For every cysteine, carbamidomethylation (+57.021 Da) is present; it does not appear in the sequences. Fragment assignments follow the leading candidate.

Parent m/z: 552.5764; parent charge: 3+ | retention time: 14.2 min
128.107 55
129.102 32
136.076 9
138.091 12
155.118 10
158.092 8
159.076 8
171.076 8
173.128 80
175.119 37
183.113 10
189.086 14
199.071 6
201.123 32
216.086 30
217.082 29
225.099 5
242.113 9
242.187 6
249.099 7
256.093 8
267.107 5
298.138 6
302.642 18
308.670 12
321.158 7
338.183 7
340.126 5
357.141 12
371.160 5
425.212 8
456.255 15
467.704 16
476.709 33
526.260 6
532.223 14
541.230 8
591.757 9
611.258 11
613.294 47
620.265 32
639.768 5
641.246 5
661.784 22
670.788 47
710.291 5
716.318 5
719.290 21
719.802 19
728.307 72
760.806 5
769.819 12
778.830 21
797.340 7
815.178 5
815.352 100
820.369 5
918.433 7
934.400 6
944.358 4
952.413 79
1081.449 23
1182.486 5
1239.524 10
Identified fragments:
136.076	imm Y
158.092	y1-NH3
159.076	TG internal
171.076	ST-H2O internal
173.128	a2
175.119	y1
183.113	b2-H2O
189.086	ST internal
199.071	TD-H2O internal
201.123	b2
217.082	TD internal
225.099	HS internal
249.099	EH-H2O internal
267.107	EH internal
298.138	b3-H2O
321.158	y2-NH3
338.183	y2
340.126	HSD internal
425.212	y3
467.704	y8-H2O 2+
476.709	y8 2+
526.260	y4
532.223	y9-H2O 2+
541.230	y9 2+
591.757	y10 2+
611.258	y11-H2O 2+
613.294	y5
620.265	y11 2+
661.784	y12-H2O 2+
670.788	y12 2+
719.290	y13-H2O 2+
769.819	y14-H2O 2+
778.830	y14 2+
797.340	y7-H2O
815.352	y7
934.400	y8-H2O
952.413	y8
1081.449	y9
1182.486	y10
1239.524	y11
Putative IDs:
* VTDTGTEHSDSTSYR, 99%
Mods: none | Elemental formula: C66H102N20O30 | Matched intensity: 69% | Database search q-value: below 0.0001 | From protein: Fragile X mental retardation syndrome (EmuJ_000853200, A0A068Y817) | Organism: Echinococcus multilocularis | Order not shown by the fragments: S9-D10

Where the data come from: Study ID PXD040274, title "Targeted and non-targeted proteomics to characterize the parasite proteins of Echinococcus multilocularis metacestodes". The sample was sourced from Echinococcus multilocularis. Sample conditions: material: metacestode vesicle tissue; method: nanoLC C18, Q Exactive, data-dependent label-free. Protease: trypsin. Fragmentation used: HCD.